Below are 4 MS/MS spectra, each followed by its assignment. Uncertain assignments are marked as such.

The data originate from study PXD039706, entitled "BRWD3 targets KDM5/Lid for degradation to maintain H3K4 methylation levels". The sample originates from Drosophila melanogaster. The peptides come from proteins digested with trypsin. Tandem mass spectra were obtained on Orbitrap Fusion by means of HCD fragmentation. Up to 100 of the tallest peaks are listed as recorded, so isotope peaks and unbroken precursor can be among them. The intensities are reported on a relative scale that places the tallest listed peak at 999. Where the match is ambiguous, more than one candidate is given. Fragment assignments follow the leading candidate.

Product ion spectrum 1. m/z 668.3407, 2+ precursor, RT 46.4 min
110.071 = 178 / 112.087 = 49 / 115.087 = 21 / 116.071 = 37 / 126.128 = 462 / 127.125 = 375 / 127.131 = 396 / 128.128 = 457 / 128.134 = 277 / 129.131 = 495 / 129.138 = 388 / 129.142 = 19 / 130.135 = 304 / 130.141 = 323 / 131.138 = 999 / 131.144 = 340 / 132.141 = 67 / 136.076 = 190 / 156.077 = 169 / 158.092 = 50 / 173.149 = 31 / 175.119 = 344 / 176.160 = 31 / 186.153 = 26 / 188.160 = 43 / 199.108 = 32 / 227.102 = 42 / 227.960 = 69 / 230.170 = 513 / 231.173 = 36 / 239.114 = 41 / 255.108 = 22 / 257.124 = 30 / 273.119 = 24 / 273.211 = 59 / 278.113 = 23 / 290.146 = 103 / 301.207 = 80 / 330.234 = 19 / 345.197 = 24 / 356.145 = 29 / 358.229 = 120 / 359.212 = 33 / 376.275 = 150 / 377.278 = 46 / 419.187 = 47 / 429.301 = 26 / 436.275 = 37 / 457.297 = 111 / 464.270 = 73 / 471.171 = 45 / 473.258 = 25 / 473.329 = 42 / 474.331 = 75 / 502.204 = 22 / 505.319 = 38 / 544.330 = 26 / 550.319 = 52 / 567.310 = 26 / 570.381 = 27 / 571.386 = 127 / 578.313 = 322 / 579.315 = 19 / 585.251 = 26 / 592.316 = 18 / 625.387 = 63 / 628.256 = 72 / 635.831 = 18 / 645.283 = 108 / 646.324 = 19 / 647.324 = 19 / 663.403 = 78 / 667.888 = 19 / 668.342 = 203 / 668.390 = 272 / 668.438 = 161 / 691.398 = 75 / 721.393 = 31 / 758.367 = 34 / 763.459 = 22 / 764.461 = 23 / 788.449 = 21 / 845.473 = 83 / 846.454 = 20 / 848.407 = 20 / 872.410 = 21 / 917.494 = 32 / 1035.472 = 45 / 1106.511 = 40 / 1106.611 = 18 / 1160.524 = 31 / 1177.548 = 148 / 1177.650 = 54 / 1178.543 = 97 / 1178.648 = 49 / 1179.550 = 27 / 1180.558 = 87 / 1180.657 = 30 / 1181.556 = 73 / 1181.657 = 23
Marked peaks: 175.119: y1 +R, 290.146: y2 +D, 419.187: y3 +E, 645.283: y5 +PE, 758.367: y6 +I, 872.410: y7 +N, 1035.472: y8 +Y, 301.207: b1 +(tmt)-A, 464.270: b2 +Y, 578.313: b3 +N, 691.398: b4 +I, 788.449: b5 +P, 917.494: b6 +E, 158.092: y1-NH3, 273.119: y2-NH3, 628.256: y5-NH3, 273.211: a1, 436.275: a2, 550.319: a3, 663.403: a4, 668.342: precursor²⁺, 356.145: internal-PEE, 471.171: internal-PEED, 112.087: immonium R-NH3, 136.076: immonium Y, 230.170: tag ion, 126.128: reporter ion, 127.125: reporter ion, 127.131: reporter ion, 128.128: reporter ion, 128.134: reporter ion, 129.131: reporter ion, 129.138: reporter ion, 129.142: reporter ion, 130.135: reporter ion, 130.141: reporter ion, 131.138: reporter ion, 131.144: reporter ion, 132.141: reporter ion M+1, 231.173: tag ion M+1, 579.315: b3 M+1
ID: (tmt)-AYNIPEEDR [0.99]
PTMs: a TMT 6/10/11-plex tag on the N-terminus
Monoisotopic mass: 1334.6669 Da
Precursor error: -0.1 ppm

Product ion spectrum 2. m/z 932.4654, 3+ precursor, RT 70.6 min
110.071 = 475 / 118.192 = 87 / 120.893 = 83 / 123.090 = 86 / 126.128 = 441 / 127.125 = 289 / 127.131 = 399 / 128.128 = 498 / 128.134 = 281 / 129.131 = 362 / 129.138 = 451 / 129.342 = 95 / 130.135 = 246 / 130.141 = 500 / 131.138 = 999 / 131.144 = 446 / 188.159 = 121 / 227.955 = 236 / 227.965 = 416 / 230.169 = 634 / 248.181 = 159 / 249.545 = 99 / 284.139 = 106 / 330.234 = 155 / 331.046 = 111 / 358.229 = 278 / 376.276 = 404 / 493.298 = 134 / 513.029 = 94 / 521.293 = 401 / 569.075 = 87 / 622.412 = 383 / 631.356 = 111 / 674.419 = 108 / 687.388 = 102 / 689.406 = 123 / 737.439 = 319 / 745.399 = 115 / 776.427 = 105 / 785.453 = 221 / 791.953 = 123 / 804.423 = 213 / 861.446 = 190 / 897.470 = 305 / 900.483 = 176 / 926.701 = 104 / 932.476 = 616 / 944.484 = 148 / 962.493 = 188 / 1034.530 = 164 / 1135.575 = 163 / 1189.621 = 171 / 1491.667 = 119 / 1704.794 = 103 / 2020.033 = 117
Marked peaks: 376.276: y1 +K(tmt), 622.412: y3 +FV, 737.439: y4 +D, 897.470: y5 +C(cam), 1034.530: y6 +H, 1135.575: y7 +T, 358.229: b1 +(tmt)-Q, 521.293: b2 +Y, 804.423: b4 +PW, 861.446: b5 +G, 962.493: b6 +T, 1189.621: b8 +VQ, 944.484: b6-H2O, 330.234: a1, 493.298: a2, 776.427: a4, 284.139: internal-PW, 110.071: immonium H, 230.169: tag ion, 126.128: reporter ion, 127.125: reporter ion, 127.131: reporter ion, 128.128: reporter ion, 128.134: reporter ion, 129.131: reporter ion, 129.138: reporter ion, 130.135: reporter ion, 130.141: reporter ion, 131.138: reporter ion, 131.144: reporter ion
ID: (tmt)-QYPWGTVQVENETHC(cam)DFVK(tmt) [0.99]
PTMs: a TMT 6/10/11-plex tag on the N-terminus, carbamidomethylation on C15 and a TMT 6/10/11-plex tag on K19
Monoisotopic mass: 2794.3790 Da
Precursor error: -1.7 ppm

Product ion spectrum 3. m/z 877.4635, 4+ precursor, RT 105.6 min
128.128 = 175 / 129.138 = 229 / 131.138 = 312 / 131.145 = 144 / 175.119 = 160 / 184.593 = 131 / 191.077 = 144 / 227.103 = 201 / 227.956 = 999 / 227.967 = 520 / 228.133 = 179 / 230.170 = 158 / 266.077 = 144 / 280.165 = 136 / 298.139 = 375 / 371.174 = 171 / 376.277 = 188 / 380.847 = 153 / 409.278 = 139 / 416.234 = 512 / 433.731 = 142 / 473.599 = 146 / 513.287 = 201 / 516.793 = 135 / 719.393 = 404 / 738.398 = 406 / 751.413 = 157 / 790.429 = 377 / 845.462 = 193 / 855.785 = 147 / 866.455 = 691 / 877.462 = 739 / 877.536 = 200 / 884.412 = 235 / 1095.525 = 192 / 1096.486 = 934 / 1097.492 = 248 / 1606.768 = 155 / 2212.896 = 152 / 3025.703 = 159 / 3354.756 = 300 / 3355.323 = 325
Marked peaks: 175.119: y1 +R, 884.412: y8, 1096.486: y10 +PD, 416.234: b2 +(tmt)-GE, 513.287: b3 +P, 738.398: b5 +PQ, 866.455: b6 +Q, 877.462: precursor⁴⁺, 298.139: internal-PEA, 371.174: internal-PIC(cam), 230.170: tag ion, 128.128: reporter ion, 129.138: reporter ion, 131.138: reporter ion, 131.145: reporter ion, 1097.492: y10 M+1
ID: (tmt)-GEPPQQPIC(cam)ILNIVLPEAVIPDSTTAFSDR [0.60]

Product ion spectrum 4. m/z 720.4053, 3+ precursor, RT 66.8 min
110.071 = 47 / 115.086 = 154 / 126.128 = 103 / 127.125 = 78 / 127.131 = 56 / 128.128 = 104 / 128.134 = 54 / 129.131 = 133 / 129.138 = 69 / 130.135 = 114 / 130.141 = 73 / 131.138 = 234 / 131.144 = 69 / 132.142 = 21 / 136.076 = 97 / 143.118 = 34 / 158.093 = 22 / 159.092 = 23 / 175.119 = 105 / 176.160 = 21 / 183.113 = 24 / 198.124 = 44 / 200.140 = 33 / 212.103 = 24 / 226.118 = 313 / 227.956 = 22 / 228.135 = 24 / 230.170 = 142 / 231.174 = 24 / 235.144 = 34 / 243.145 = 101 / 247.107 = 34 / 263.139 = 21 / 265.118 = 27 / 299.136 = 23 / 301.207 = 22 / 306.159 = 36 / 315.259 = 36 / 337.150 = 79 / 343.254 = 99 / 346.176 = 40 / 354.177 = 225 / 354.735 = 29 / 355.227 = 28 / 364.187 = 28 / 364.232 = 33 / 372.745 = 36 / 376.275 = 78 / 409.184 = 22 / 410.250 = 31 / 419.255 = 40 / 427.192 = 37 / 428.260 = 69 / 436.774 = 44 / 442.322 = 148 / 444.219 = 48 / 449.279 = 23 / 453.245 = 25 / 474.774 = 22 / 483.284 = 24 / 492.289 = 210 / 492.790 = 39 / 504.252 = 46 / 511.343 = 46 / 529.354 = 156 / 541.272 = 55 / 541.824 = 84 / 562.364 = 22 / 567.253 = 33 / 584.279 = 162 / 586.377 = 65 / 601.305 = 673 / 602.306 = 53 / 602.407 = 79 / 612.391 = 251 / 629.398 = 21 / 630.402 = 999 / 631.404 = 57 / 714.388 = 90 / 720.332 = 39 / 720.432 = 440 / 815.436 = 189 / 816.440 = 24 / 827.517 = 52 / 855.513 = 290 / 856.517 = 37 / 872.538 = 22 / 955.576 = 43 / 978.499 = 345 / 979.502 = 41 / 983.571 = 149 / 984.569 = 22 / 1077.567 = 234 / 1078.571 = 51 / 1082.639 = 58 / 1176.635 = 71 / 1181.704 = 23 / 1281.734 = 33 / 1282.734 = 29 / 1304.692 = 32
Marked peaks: 175.119: y1 +R, 504.252: y5, 601.305: y6 +P, 714.388: y7 +I, 815.436: y8 +T, 978.499: y9 +Y, 1077.567: y10 +V, 1176.635: y11 +V, 1304.692: y12 +Q, 343.254: b1 +(tmt)-I, 442.322: b2 +V, 529.354: b3 +S, 630.402: b4 +T, 855.513: b6 +PQ, 983.571: b7 +Q, 1082.639: b8 +V, 1181.704: b9 +V, 158.093: y1-NH3, 584.279: y6-NH3, 511.343: b3-H2O, 612.391: b4-H2O, 315.259: a1, 602.407: a4, 827.517: a6, 955.576: a7, 198.124: internal-PQ-CO, 200.140: internal-QV-CO, 212.103: internal-PGG, 226.118: internal-PQ, 228.135: internal-QV, 235.144: internal-VY-CO, 247.107: internal-YT-H2O, 263.139: internal-VY, 265.118: internal-YT, 299.136: internal-PGGS, 346.176: internal-VYT-H2O, 354.177: internal-PQQ, 364.187: internal-VYT, 427.192: internal-PGGSQ, 453.245: internal-PQQV, 136.076: immonium Y, 230.170: tag ion, 126.128: reporter ion, 127.125: reporter ion, 127.131: reporter ion, 128.128: reporter ion, 128.134: reporter ion, 129.131: reporter ion, 129.138: reporter ion, 130.135: reporter ion, 130.141: reporter ion, 131.138: reporter ion, 131.144: reporter ion, 132.142: reporter ion M+1, 231.174: tag ion M+1, 602.306: y6 M+1, 631.404: b4 M+1, 816.440: y8 M+1, 856.517: b6 M+1, 979.502: y9 M+1, 984.569: b7 M+1, 1078.571: y10 M+1
ID: (tmt)-IVSTPQQVVYTIPGGSQR [0.99]
PTMs: a TMT 6/10/11-plex tag on the N-terminus
Monoisotopic mass: 2158.1949 Da
Precursor error: -0.4 ppm